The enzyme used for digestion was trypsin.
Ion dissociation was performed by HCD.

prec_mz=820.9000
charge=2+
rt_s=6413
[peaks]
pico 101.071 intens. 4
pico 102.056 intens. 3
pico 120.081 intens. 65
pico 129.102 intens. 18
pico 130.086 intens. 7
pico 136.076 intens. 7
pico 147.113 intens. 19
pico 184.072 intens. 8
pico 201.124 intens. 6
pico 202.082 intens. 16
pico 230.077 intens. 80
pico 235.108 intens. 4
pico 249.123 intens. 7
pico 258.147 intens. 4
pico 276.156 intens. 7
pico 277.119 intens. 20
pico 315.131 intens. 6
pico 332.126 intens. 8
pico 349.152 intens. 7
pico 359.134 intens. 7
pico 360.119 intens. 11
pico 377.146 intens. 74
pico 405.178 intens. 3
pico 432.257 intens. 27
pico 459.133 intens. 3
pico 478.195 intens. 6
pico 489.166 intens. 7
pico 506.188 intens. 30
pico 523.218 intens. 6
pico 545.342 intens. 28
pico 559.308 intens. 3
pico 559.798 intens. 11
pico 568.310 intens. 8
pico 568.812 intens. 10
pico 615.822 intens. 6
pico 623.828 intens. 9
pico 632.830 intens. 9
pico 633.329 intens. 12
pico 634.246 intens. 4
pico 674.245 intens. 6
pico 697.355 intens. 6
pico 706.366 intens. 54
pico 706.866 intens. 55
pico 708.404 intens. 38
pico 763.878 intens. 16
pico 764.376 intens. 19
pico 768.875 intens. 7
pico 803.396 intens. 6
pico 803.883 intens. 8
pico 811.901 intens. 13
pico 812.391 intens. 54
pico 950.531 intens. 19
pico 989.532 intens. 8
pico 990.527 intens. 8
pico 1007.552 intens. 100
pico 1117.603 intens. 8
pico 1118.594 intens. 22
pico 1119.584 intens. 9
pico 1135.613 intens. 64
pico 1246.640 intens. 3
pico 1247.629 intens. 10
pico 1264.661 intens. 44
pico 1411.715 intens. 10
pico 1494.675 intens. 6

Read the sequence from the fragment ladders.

The precursor sits at m/z 820.9000 with charge 2+, so the neutral mass is 1639.785 Da.

We read the y series from the C-terminus, starting from water plus a proton (19.018):
y1 147.113: +128.095 = K
y2 276.156: +129.043 = E
y3 432.257: +156.101 = R
y4 545.342: +113.085 = L/I
y5 708.404: +163.062 = Y
y7 950.531: +242.127 = a gap that fits E + L/I, or K + N (order open)
y8 1007.552: +57.021 = G
y9 1135.613: +128.061 = Q
y10 1264.661: +129.048 = E
y11 1411.715: +147.054 = F
From: last y ion; to: whole peptide (MH+); difference: 229.08 = a gap that fits D + N (order open)

b series | from N-terminus | start H+ (1.007):
b2 230.077: +229.070 = a gap that fits D + N (order open)
b3 377.146: +147.069 = F
b4 506.188: +129.042 = E
b5 634.246: +128.058 = Q
b 1494.675: +860.429 = a stretch of undetermined residues
The whole peptide (MH+ - H2O) lies 128.11 above the last b ion, matching K

The steps fix <229.070>FEQG<242.127>YLREK, where a mass stands for residues that they leave open. L stands for leucine or isoleucine, which have the same mass.

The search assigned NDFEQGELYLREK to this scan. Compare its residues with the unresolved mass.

ND accounts for the 229.070 gap (calc. 229.070).
EL accounts for the 242.127 gap (calc. 242.127).
Total: 1639.784 Da calculated, 1639.785 Da from the precursor.

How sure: firm
Annotated peaks:
- immonium Q, 101.071
- immonium E, 102.056
- immonium F, 120.081
- y1-H2O, 129.102
- y1-NH3, 130.086
- immonium Y, 136.076
- y1, 147.113
- a2, 202.082
- b2, 230.077
- int. FE-CO, 249.123
- y2-H2O, 258.147
- y2, 276.156
- int. FE, 277.119
- int. EQG, 315.131
- a3, 349.152
- b3-H2O, 359.134
- b3-NH3, 360.119
- b3, 377.146
- int. FEQ, 405.178
- y3, 432.257
- a4, 478.195
- b4-NH3, 489.166
- b4, 506.188
- y4, 545.342
- y9-H2O^2, 559.308
- y9-NH3^2, 559.798
- y9^2, 568.310
- y9^2+i, 568.812
- y10-H2O^2, 623.828
- y10^2, 632.830
- y10^2+i, 633.329
- b5, 634.246
- b6-NH3, 674.245
- y11-H2O^2, 697.355
- y11^2, 706.366
- y11^2+i, 706.866
- y5, 708.404
- y12^2, 763.878
- y12^2+i, 764.376
- parent-H2O^2, 811.901
- parent-NH3^2, 812.391
- y7, 950.531
- y8-NH3, 990.527
- y8, 1007.552
- y9-H2O, 1117.603
- y9-NH3, 1118.594
- y9, 1135.613
- y10-H2O, 1246.640
- y10-NH3, 1247.629
- y10, 1264.661
- y11, 1411.715
- b12, 1494.675